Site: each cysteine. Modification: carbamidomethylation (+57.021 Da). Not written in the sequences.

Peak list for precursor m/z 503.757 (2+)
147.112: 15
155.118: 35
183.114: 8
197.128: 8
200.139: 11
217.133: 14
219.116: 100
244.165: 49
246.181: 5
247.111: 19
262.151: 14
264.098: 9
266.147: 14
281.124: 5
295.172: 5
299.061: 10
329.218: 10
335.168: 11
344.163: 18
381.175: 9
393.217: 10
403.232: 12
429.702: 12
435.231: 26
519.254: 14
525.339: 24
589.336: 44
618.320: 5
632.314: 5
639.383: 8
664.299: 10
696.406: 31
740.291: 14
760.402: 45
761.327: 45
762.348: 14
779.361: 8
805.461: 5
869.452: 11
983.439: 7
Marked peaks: 147.112 -> y1, 183.114 -> b2-CH4SO, 219.116 -> a2, 246.181 -> y2, 247.111 -> b2, 295.172 -> y5²⁺, 329.218 -> y3-CH4SO, 344.163 -> internal-PVM[Oxidation], 393.217 -> y3, 525.339 -> y5-CH4SO, 589.336 -> y5, 639.383 -> y6-CH4SO, 696.406 -> y7-CH4SO, 760.402 -> y7, 761.327 -> b7
Peptide candidates:
- M[Oxidation]VGNPVM[Oxidation]VK (confident, 99%)
Mods: oxidation on M1 and oxidation on M7
Formula: C42H75N11O13S2
Calculated monoisotopic mass: 1005.4987 Da
Matched intensity: 54%
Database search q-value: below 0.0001
Protein: FecR protein domain-containing protein (B9G79_06095, A0A1Z3N6U7)
Protein positions: 169-177
Taxon: Bdellovibrio bacteriovorus
Precursor neutral mass: 1005.499 Da
Residues whose order the peaks leave open: M1-V2, G3-N4, P5-V6

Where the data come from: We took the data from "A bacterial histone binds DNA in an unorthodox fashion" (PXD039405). Sample conditions: organism: Bdellovibrio bacteriovorus; material: cells; extract: whole cell extract; method: Q Exactive, HCD, 120 min gradient. Protein cleavage by trypsin. Fragmentation was done with HCD.